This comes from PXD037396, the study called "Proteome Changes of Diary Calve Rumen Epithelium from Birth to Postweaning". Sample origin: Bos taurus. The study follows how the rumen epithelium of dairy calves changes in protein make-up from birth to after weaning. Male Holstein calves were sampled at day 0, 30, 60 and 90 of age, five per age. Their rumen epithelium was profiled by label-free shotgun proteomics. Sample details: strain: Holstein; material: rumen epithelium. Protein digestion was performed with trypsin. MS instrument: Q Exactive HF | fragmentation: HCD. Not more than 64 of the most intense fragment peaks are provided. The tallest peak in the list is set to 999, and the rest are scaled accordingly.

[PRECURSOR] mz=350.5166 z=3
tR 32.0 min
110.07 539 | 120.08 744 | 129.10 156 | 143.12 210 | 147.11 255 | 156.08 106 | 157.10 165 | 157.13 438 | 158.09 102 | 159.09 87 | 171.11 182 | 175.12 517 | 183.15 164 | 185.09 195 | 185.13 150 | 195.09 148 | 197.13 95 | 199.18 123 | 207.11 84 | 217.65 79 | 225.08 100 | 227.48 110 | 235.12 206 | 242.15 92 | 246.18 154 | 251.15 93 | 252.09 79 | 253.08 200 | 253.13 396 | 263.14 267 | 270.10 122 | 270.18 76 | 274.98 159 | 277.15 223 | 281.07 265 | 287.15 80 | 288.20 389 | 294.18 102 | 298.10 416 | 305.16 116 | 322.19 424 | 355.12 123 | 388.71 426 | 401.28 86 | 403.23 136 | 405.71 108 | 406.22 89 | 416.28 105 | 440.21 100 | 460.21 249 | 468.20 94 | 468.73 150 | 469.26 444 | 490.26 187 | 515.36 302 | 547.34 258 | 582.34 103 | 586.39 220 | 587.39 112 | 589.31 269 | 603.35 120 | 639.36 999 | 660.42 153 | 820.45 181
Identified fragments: {"175.12": "y1", "322.19": "y2", "469.26": "y3", "582.34": "y4", "639.36": "y5", "388.71": "y6^2+", "468.73": "y7^2+", "468.20": "b4", "158.09": "y1-17", "305.16": "y2-17", "460.21": "y7-17^2+", "440.21": "a4", "355.12": "internal C(+57.02)HG", "110.07": "imm(H)", "120.08": "imm(F)"}
Matches:
  LC(+57.02)HGLFFR 99%
Chemical formula: C49H72N14O10S
Calculated mass: 1048.5277 Da
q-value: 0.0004
Protein match: Hypoxia up-regulated protein 1 (HYOU1, A0A3Q1MJM1)
Location: 851-858
Taxon: Bos taurus
Order taken from the database: none